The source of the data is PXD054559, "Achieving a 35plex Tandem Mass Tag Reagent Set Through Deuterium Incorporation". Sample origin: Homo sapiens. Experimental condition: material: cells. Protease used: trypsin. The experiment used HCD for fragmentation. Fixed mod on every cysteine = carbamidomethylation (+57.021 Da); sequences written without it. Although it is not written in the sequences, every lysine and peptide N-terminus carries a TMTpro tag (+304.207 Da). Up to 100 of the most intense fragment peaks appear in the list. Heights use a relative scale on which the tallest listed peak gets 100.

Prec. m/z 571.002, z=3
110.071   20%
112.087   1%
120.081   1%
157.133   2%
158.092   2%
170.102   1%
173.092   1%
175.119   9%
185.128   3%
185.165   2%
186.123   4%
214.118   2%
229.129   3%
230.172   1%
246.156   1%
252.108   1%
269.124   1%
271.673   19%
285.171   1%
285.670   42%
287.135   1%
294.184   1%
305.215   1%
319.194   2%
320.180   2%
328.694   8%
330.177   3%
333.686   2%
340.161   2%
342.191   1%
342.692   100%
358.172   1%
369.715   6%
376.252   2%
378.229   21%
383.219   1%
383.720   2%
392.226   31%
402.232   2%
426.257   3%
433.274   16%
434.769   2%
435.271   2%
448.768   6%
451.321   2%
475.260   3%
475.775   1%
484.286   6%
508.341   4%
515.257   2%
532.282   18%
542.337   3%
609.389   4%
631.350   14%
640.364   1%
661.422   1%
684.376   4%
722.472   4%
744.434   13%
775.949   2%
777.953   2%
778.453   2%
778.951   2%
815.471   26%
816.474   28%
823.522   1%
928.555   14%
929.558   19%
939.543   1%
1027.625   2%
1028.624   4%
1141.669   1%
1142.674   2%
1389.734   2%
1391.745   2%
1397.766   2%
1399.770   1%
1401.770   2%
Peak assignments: y(1)+ +R 175.119 | y(2)+ +A 246.156 | y(5)+ +GAT 475.260 | y(6)+ +G 532.282 | y(7)+ +V 631.350 | y(8)+ +L 744.434 | y(9)+ +A 815.471 | y(10)+ +I 928.555 | y(11)+ +V 1027.625 | y(12)+ +N 1141.669 | b(1)+ +A 376.252 | b(2)+ +G 433.274 | b(3)++ +H 285.670 | b(4)+ +N 684.376 | b(4)++ 342.692 | b(5)++ +V 392.226 | b(6)++ +I 448.768 | b(7)++ +A 484.286 | y(1)-NH3+ 158.092 | y(2)-NH3+ 229.129 | y(3)-NH3+ 330.177 | y(6)-NH3+ 515.257 | b(4)-H2O++ 333.686 | b(5)-H2O++ 383.219 | b(7)-NH3++ 475.775 | a(3)+ 542.337 | internal-IA-CO 157.133 | internal-AT 173.092 | internal-IA 185.128 | internal-NV-CO 186.123 | internal-NV 214.118 | internal-HN 252.108 | internal-GGAT 287.135 | immonium H 110.071 | immonium R-NH3 112.087 | cleaved tag 305.215 | y(12)+ iso1 1142.674
Leading candidate: AGHNVIALVGGATAR
How sure: 99%
Calculated mass: 1709.9861 Da; Share of listed intensity explained: 68%; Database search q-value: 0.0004; Species: Homo sapiens; Precursor neutral mass: 1709.984 Da